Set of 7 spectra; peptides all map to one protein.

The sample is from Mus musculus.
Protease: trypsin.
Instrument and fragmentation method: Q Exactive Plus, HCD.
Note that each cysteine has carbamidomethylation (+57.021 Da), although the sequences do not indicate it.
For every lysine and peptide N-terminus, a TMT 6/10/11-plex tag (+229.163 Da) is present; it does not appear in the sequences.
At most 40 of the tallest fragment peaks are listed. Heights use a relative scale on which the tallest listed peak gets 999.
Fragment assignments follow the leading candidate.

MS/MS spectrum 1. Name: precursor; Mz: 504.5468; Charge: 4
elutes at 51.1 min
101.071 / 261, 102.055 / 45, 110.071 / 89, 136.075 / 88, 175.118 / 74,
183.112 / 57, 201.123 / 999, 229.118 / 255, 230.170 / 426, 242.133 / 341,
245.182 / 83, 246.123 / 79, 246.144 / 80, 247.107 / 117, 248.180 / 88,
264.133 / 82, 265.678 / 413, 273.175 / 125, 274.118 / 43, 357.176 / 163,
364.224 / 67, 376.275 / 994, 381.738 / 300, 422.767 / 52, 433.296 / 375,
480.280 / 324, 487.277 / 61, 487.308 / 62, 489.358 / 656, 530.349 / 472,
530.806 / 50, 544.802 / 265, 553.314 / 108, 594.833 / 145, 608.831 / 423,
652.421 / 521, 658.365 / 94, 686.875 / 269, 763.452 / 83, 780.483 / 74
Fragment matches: y1 at 376.28 | y2 at 433.30 | y3 at 530.35 | y3 2+ at 265.68 | b3 2+ at 422.77 | b4 2+ at 480.28 | b5 2+ at 544.80 | b6 2+ at 608.83 | b7 2+ at 658.37 | b8 2+ at 686.88 | internal-EQV at 357.18 | imm(Q) at 101.07 | imm(E) at 102.06 | intact tag at 230.17
Putative peptide: EKQDEQVGLPGK
Match confidence: firm, 99%
Could also be: none in contention

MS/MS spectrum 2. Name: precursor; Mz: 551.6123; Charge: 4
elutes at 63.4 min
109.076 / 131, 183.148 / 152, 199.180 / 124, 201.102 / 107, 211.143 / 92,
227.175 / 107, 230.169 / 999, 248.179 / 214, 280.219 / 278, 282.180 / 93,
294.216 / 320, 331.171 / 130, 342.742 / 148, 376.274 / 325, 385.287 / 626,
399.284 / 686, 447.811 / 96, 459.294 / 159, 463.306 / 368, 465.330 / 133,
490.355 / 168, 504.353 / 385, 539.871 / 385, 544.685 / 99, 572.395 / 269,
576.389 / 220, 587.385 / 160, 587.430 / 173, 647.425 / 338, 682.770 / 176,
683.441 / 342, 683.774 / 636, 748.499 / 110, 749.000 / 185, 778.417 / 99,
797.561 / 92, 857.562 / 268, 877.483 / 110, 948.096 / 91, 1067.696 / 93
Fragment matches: y1 at 376.27 | y3 at 572.40 | y4 2+ at 465.33 | y6 2+ at 587.39 | y8 3+ at 463.31 | b1 at 587.43 | b1 2+ at 294.22 | b4 2+ at 459.29 | b8 3+ at 544.69 | intact tag at 230.17
Putative peptide: KQTTLPFKPVK
Match confidence: firm, 99%
Could also be: none in contention

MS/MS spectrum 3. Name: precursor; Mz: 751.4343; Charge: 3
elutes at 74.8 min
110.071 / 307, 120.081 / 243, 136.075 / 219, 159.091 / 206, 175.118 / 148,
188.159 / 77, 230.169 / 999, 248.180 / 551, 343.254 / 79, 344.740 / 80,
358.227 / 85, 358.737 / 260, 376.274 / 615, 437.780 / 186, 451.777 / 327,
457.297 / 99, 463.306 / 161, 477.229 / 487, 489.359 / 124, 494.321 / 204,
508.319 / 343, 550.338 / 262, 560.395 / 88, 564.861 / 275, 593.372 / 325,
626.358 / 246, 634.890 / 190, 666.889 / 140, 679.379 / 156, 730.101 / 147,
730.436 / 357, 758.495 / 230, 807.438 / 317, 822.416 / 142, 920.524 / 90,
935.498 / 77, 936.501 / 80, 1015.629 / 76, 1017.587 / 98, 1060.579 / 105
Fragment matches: y1 at 376.27 | y2 at 463.31 | y3 at 550.34 | y4 at 679.38 | y6 at 807.44 | y7 at 920.52 | b2 2+ at 358.74 | b3 2+ at 451.78 | b4 at 1015.63 | b4 2+ at 508.32 | b5 2+ at 564.86 | b6 2+ at 593.37 | b7 2+ at 666.89 | y9-CH4SO at 1060.58 | prec-CH4SO 3+ at 730.10 | imm(W) at 159.09 | intact tag at 230.17 | prec-CH4SO 3+ isotope at 730.44
Putative peptide: KEWLLGM(+15.99)LGAESSK
Match confidence: firm, 99%
Could also be: none in contention

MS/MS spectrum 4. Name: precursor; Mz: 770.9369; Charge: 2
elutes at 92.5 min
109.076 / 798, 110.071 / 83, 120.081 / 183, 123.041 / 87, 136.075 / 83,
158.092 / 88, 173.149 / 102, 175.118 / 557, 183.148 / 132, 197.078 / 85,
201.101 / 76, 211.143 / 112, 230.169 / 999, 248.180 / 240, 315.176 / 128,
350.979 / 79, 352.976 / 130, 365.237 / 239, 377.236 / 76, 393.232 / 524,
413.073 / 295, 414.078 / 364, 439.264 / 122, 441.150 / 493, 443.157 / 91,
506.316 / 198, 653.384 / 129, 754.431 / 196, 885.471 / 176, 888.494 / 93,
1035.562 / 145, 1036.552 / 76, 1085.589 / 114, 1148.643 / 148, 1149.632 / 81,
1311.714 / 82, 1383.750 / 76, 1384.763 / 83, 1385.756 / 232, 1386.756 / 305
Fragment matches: y1 at 175.12 | y8 at 888.49 | y9 at 1035.56 | y10 at 1148.64 | b1 at 393.23 | b2 at 506.32 | b3 at 653.38 | b4 at 754.43 | b5 at 885.47 | b7 at 1085.59 | y1-NH3 at 158.09 | y4-NH3 at 439.26 | a1 at 365.24 | imm(F) at 120.08 | imm(Y) at 136.08 | intact tag at 230.17
Putative peptide: YIFTMLSPLAR
Match confidence: firm, 99%
Could also be: none in contention

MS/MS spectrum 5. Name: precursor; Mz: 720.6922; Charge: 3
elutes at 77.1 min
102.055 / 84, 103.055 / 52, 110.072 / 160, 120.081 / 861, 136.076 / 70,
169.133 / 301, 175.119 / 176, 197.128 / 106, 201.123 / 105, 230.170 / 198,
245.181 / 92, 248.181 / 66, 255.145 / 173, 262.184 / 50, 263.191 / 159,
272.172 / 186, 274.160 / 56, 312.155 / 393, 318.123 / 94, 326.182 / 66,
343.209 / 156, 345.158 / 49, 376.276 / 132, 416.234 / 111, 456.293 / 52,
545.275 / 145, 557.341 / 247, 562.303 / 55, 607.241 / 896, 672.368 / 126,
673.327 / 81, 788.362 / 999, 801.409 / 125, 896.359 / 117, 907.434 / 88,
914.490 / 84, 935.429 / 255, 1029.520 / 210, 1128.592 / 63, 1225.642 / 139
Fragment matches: y1 at 175.12 | y2 at 272.17 | y3 at 343.21 | y4 at 456.29 | y5 at 557.34 | y6 at 672.37 | y7 at 801.41 | y8 at 914.49 | y9 at 1029.52 | y10 at 1128.59 | y11 at 1225.64 | b2 at 416.23 | b3 at 545.28 | b5 at 788.36 | b6 at 935.43 | y2-NH3 at 255.15 | y3-NH3 at 326.18 | a6 at 907.43 | internal-PV-CO at 169.13 | internal-PV at 197.13 | internal-PVD at 312.16 | imm(E) at 102.06 | imm(F) at 120.08 | intact tag at 230.17
Putative peptide: GEEQDFPVDLEDTIAPR
Match confidence: firm, 99%
Could also be: none in contention

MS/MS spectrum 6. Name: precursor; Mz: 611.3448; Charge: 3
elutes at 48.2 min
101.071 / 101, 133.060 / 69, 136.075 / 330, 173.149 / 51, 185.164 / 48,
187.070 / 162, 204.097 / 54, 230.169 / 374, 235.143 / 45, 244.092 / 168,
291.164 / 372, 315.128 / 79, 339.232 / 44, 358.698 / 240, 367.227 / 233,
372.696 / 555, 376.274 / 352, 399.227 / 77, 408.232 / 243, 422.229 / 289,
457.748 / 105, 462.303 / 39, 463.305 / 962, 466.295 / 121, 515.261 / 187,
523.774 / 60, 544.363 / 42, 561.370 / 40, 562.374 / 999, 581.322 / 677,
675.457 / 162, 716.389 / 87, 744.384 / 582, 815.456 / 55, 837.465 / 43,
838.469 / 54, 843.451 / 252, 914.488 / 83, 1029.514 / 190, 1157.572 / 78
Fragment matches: y1 at 376.27 | y2 at 463.31 | y3 at 562.37 | y4 at 675.46 | b1 at 367.23 | b2 at 466.30 | b3 at 581.32 | b3 2+ at 291.16 | b4 at 744.38 | b4 2+ at 372.70 | b5 at 843.45 | b5 2+ at 422.23 | b6 at 914.49 | b6 2+ at 457.75 | b7 at 1029.51 | b7 2+ at 515.26 | b8 at 1157.57 | y3-H2O at 544.36 | a1 at 339.23 | a4 at 716.39 | a5 at 815.46 | internal-AD at 187.07 | internal-DQ at 244.09 | internal-ADQ at 315.13 | imm(Q) at 101.07 | imm(Y) at 136.08 | intact tag at 230.17
Putative peptide: HVDYVADQIVSK
Match confidence: firm, 99%
Could also be: none in contention

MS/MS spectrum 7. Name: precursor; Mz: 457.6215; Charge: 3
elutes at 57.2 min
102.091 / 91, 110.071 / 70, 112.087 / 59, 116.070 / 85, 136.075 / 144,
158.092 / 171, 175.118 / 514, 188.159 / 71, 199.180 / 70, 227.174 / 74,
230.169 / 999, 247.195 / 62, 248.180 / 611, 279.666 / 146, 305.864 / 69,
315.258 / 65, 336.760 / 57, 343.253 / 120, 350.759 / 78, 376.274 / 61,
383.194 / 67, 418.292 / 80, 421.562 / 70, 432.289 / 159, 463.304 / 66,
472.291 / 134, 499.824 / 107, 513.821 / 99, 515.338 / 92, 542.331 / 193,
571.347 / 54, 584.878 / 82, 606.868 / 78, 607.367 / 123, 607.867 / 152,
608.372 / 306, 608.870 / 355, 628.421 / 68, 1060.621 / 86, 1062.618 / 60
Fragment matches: y1 at 175.12 | b1 at 343.25 | b2 2+ at 350.76 | b3 2+ at 432.29 | b4 2+ at 513.82 | b5 2+ at 542.33 | y1-NH3 at 158.09 | a1 at 315.26 | imm(R-NH3) at 112.09 | imm(Y) at 136.08 | intact tag at 230.17
Putative peptide: LKYYGLR
Match confidence: firm, 99%
Could also be: none in contention

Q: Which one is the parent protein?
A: DNA topoisomerase 2-alpha (Top2a, Q01320).